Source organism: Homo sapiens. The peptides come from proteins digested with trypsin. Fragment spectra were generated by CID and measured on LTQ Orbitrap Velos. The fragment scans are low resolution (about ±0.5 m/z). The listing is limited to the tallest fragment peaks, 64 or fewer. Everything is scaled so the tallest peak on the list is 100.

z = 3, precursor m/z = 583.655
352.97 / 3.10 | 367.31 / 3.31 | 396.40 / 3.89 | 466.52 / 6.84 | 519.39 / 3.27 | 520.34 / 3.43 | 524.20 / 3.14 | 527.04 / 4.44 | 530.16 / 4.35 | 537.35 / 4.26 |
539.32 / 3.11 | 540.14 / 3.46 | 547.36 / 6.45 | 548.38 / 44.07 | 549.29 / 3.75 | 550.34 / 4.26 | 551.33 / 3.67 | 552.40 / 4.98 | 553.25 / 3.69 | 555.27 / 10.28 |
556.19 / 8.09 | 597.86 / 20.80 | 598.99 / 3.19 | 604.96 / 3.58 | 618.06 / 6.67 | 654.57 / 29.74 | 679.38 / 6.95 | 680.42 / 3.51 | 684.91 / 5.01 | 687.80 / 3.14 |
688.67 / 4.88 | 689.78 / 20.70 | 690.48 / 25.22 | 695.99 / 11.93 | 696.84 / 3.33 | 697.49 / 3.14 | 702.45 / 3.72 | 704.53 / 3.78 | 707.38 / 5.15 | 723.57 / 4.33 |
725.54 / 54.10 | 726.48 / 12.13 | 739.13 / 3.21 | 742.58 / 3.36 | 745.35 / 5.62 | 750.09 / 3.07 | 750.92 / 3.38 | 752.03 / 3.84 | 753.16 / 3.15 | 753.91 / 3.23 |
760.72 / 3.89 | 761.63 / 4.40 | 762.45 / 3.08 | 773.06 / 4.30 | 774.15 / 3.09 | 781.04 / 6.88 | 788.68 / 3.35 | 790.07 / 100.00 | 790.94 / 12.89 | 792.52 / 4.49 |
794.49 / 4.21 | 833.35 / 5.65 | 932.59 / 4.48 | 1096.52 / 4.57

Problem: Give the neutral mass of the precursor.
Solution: In daltons, 1747.943, from (m/z − 1.00728) × 3.

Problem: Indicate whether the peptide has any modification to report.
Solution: Yes (a heavy SILAC label on K17).

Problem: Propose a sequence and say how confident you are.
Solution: GLEAALVYVENAHVAGK(+8), 0.99

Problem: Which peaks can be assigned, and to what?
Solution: 790.07 is y15^2; 725.54 is y14^2; 548.38 is y10^2; 654.57 is y12^2; 597.86 is y11^2; 689.78 is y13^2; 555.27 is b6; 833.35 is y8; 932.59 is y9; 519.39 is y5